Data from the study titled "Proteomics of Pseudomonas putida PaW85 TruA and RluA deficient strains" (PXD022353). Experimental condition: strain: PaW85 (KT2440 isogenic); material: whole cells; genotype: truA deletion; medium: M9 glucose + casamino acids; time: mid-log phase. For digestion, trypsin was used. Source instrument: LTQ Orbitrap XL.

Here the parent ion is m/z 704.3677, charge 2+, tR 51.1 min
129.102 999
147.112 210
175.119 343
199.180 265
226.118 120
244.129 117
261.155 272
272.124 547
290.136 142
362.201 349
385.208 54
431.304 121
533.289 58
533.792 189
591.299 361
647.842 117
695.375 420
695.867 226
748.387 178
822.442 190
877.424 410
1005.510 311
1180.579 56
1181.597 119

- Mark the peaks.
  129.102 (y(1)-H2O); 147.112 (y(1)); 244.129 (y(2)-NH3); 261.155 (y(2)); 272.124 (b(3)-H2O); 290.136 (b(3)); 362.201 (y(3)); 385.208 (b(4)-H2O); 695.375 (precursor-H2O^2+); 695.867 (precursor-NH3^2+); 748.387 (y(7)); 877.424 (y(8)); 1005.510 (y(9))

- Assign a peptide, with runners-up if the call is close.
  STTLKEASEVTNK, 99%

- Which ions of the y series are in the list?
  y1, y2, y3, y7, y8 and y9.

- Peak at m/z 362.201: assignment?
  m/z 362.201 is identified as y(3), representing the last 3 residues (TNK), charge 1+.